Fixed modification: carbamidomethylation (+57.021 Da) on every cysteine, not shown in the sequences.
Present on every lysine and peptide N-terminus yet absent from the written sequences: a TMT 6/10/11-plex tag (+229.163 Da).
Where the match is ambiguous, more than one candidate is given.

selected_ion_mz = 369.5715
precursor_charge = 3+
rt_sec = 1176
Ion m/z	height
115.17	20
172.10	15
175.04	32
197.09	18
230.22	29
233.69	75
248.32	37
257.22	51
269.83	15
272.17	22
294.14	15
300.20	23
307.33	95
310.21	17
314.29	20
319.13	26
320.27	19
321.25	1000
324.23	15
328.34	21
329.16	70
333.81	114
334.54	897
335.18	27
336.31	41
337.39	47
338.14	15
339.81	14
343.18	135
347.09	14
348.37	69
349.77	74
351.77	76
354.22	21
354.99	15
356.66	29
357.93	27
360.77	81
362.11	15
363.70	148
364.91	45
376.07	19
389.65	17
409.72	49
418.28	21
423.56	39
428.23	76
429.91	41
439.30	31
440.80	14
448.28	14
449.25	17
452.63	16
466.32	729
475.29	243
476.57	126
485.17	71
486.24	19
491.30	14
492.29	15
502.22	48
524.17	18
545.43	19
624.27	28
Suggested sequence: VVGRPPPR
P(correct): 0.98
Modifications: only the fixed ones
Monoisotopic mass: 1105.6923 Da
Error: +0.3 ppm
Explained intensity: 45%
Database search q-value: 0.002
Protein: Mannosyl-oligosaccharide glucosidase (Mogs, Q80UM7)
Protein's organism: Mus musculus
Order not fixed by the main ion series: none
Annotated peaks:
321.25,b4++
466.32,y4
363.70,parent-H2O+++
360.77,b5-H2O++
428.23,b2
233.69,y4++
485.17,b3
329.16,b1
175.04,y1
272.17,y2
418.28,b6++
486.24,b3 iso1

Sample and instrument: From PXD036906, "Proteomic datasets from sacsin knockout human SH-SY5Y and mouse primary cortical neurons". The sample comes from Mus musculus. Protease: trypsin. Precursor fragmentation: CID. Fragment masses are of low resolution, good to about 0.5 m/z.